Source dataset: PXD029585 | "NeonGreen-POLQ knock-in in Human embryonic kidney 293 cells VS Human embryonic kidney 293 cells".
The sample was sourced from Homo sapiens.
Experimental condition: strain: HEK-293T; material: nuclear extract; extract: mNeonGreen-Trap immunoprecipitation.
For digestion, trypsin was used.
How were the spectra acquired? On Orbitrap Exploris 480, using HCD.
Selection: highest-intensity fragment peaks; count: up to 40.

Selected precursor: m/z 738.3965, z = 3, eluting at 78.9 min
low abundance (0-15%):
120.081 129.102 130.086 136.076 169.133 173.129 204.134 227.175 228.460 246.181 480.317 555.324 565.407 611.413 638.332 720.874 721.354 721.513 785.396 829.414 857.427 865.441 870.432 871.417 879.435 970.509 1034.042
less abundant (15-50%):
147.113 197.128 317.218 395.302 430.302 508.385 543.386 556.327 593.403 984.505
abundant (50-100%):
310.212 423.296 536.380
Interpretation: DRLSQVLRDLEDESTPIVK, probability 90%
Mods: none; Molecular formula: C94H161N27O34; Monoisotopic mass: 2212.1699 Da; Precursor error: -1.0 ppm; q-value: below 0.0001; From protein: Endoplasmic reticulum transmembrane helix translocase (ATP13A1, Q9HD20); Precursor neutral mass: 2212.168 Da; Stretches of unproven order: D1-D12, S14-T15, P16-I17
Annotation: y1-H2O (129.102), y1-NH3 (130.086), y1 (147.113), y2 (246.181), b12(2+) (720.874), b13(2+) (785.396), b15-H2O(2+) (870.432), b15(2+) (879.435), b17(2+) (984.505), b18(2+) (1034.042)